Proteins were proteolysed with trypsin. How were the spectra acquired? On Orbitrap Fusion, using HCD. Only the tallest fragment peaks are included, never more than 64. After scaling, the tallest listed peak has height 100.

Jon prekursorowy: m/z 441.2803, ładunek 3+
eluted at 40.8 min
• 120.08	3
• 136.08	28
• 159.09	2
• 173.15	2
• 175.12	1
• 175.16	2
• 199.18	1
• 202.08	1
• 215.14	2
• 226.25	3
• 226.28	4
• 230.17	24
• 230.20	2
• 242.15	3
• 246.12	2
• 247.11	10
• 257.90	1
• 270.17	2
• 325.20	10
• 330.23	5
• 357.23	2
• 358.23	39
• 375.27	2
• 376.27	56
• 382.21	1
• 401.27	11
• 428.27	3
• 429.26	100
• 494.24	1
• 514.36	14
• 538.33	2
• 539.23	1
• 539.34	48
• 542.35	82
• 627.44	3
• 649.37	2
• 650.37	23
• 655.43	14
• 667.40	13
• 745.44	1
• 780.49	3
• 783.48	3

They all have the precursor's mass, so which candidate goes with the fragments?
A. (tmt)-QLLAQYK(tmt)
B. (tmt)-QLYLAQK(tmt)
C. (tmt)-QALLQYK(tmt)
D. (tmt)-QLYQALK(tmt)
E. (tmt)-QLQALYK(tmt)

Answer: C ((tmt)-QALLQYK(tmt)). Compare the matched b and y ions: 7 for A, 2 for B, 10 for C, 2 for D and 5 for E.

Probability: 99%
Interpreted peaks: 376.27 (y1); 539.34 (y2); 270.17 (y2^2); 667.40 (y3); 780.49 (y4); 358.23 (b1); 429.26 (b2); 542.35 (b3); 655.43 (b4); 783.48 (b5); 650.37 (y3-NH3); 330.23 (a1); 401.27 (a2); 514.36 (a3); 627.44 (a4); 242.15 (LQ internal); 136.08 (immonium Y); 230.17 (whole tag)